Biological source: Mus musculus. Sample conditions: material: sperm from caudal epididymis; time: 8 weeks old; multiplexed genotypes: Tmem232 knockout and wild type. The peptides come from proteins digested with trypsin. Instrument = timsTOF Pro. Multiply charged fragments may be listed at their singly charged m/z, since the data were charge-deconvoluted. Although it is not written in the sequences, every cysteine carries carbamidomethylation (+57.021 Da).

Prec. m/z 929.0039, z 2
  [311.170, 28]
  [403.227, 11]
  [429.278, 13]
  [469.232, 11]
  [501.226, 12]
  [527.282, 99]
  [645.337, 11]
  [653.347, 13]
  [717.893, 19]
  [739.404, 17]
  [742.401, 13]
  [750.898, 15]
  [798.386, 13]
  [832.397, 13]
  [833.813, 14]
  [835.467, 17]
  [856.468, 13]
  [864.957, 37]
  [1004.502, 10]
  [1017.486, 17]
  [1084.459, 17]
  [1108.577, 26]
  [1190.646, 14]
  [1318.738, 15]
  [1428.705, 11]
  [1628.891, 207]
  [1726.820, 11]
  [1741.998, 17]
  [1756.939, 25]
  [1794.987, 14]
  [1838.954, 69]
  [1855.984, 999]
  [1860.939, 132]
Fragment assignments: 429.278 -> y4 | 835.467 -> y7 | 1108.577 -> y9 | 1318.738 -> y11 | 1628.891 -> y14 | 1741.998 -> y15 | 1428.705 -> b12 | 1004.502 -> b9-H2O
Putative IDs:
- DIPVNPLCIYRSPGKK [fairly confident]
Elemental formula: C83H137N23O23S
Monoisotopic mass: 1855.9978 Da
Precursor mass error: -2.5 ppm
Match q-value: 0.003
Measured neutral mass: 1855.993 Da
Residues the ladder does not order: P3-N5, P6-L7, C8-I9, Y10-S12, P13-K16